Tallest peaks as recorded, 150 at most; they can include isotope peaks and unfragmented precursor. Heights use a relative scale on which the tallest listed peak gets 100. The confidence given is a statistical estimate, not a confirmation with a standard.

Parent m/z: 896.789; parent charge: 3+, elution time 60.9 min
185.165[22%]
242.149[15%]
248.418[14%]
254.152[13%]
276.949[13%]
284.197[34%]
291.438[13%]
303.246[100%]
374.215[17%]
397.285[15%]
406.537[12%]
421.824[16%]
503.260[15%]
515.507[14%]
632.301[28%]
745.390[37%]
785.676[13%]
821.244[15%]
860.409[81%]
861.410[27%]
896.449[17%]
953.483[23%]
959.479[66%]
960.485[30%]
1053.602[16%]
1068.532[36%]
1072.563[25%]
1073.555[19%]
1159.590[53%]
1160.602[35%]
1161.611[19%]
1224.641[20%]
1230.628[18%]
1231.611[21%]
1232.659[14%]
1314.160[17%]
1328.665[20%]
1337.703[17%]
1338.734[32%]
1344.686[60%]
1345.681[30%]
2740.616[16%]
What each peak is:
ion	m/z
LQ internal	242.149
b2	284.197
y3	374.215
b3	397.285
y4	503.260
y5	632.301
y6	745.390
y7	860.409
y7 isotope	861.410
y8	959.479
y8 isotope	960.485
b9	1068.532
y9	1072.563
y10	1159.590
y10 isotope	1160.602
y10 2nd isotope	1161.611
y11	1230.628
b10	1231.611
b11	1344.686
b11 isotope	1345.681
Peptide matches:
1) VK(prop)LQNAENDYINASLVDIEEAQR | good
Modified residues: propionylation on K2
Elemental formula: C115H186N32O42
Theoretical neutral mass: 2687.3402 Da
Share of listed intensity explained: 59%
Organism: Homo sapiens
Neutral mass: 2687.345 Da

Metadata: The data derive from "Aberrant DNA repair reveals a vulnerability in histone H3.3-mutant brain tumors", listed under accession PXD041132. This one is from Homo sapiens. The sample: run type: blank. The protein sample was treated with trypsin for digestion. Run on Q Exactive HF, fragmented with HCD.